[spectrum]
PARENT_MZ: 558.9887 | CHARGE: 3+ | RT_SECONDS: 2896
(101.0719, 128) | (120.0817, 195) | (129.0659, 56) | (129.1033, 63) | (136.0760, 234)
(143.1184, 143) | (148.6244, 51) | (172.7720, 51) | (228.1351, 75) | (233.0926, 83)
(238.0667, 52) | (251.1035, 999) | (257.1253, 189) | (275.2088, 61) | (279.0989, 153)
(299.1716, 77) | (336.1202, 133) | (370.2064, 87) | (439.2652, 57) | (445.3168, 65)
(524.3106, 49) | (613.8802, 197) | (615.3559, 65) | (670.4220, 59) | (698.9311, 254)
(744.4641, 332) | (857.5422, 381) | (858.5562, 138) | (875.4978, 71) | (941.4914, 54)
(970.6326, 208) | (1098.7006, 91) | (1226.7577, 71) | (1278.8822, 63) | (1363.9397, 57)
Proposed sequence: DYGIGAQILADLGLKK
Reliability: high
Modified residues: none; Molecular formula: C76H127N19O23; Monoisotopic mass: 1673.9352 Da; Precursor mass error: +5.4 ppm; Share of listed intensity explained: 76%; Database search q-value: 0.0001; Precursor neutral mass: 1673.944 Da; Residues the ladder does not order: D1-Y2, G5-A6, A10-L12, G13-L14
Matched peaks: y2 275.2088; y4 445.3168; y7 744.4641; y8 857.5422; y9 970.6326; y10 1098.7006; y12 1226.7577; y12++ 613.8802; y13++ 670.4220; y14++ 698.9311; b2 279.0989; b3 336.1202; y1-H2O 129.1033; a2 251.1035; internal GA 129.0659; internal GIG 228.1351; internal GAQ 257.1253; internal GIGA 299.1716; immonium Q 101.0719; immonium Y 136.0760

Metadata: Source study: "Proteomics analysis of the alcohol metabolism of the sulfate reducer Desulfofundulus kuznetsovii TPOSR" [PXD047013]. Biological source: Desulfofundulus sp. TPOSR. Cleavage enzyme: trypsin. Acquisition: HCD on Orbitrap Exploris 480.